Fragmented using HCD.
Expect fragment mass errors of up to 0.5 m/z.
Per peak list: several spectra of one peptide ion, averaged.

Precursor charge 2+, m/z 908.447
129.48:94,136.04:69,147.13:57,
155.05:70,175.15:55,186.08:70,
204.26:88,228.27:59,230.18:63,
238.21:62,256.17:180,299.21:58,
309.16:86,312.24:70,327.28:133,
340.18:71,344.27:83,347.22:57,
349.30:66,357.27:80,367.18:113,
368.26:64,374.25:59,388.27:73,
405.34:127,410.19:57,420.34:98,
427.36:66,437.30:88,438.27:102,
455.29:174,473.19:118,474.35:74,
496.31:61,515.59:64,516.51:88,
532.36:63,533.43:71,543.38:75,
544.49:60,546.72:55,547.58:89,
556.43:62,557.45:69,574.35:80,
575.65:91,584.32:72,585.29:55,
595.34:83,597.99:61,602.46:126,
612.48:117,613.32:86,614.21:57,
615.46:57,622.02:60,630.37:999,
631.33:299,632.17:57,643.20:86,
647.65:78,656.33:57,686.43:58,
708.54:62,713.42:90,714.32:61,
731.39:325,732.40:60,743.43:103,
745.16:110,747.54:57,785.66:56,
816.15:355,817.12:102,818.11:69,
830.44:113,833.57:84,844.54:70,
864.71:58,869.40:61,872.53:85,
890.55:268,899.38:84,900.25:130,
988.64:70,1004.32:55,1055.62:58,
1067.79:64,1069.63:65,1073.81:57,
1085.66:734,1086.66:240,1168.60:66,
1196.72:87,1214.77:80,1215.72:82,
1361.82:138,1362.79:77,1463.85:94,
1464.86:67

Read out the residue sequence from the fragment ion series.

The precursor has m/z 908.447 and charge 2+, which gives a neutral mass of 1814.879 Da.

y-ion series, C-terminus onward, starting at 19.018 (water plus a proton):
y1 147.13: +128.11 = K/Q
y2 204.26: +57.13 = G
y4 405.34: +201.08 = a gap consistent with N + S
y5 533.43: +128.09 = K/Q
y6 630.37: +96.94 = P
y7 743.43: +113.06 = L/I
y8 830.44: +87.01 = S
y10 988.64: +158.20 = a gap consistent with A + S, or G + T
y11 1085.66: +97.02 = P
y12 1214.77: +129.11 = E
y13 1361.82: +147.05 = F
MH+ exceeds the last y ion by 454.07, corresponding to an open gap

Here is the b series, read from the N-terminus and starting from a proton (1.007):
b2 155.05: +154.04 = a gap consistent with G + P
b3 256.17: +101.12 = T
b4 327.28: +71.11 = A
b5 455.29: +128.01 = K/Q
b6 602.46: +147.17 = F
b7 731.39: +128.93 = E

What the steps support is [gap 154.04]TA(K/Q)FEP[gap 158.20]SLP(K/Q)[gap 201.08]G(K/Q); they leave the rest open. Mass does not tell L from I, so L stands for either.

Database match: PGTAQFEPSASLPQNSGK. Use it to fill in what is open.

PG accounts for the 154.04 gap (calc. 154.074).
SA accounts for the 158.20 gap (calc. 158.069).
NS accounts for the 201.08 gap (calc. 201.075).
Total: 1814.880 Da calculated, 1814.879 Da from the precursor.

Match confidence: 0.99
Fragment ions:
630.37: y6
1085.66: y11
731.39: b7
631.33: y6 M+1
1086.66: y11 M+1
256.17: b3
455.29: b5
1361.82: y13
327.28: b4
405.34: y4
602.46: b6
830.44: y8
743.43: y7
438.27: b5-NH3
713.42: b7-H2O
204.26: y2
437.30: b5-H2O
1196.72: y12-H2O
309.16: b4-H2O
899.38: parent-H2O(2+)
574.35: a6
1214.77: y12
1362.79: y13 M+1
543.38: y11(2+)
388.27: y4-NH3
584.32: b6-H2O
533.43: y5
988.64: y10
155.05: b2
1168.60: b12-H2O
427.36: a5
238.21: b3-H2O
732.40: b7 M+1
228.27: a3
299.21: a4
1055.62: b11-H2O
147.13: y1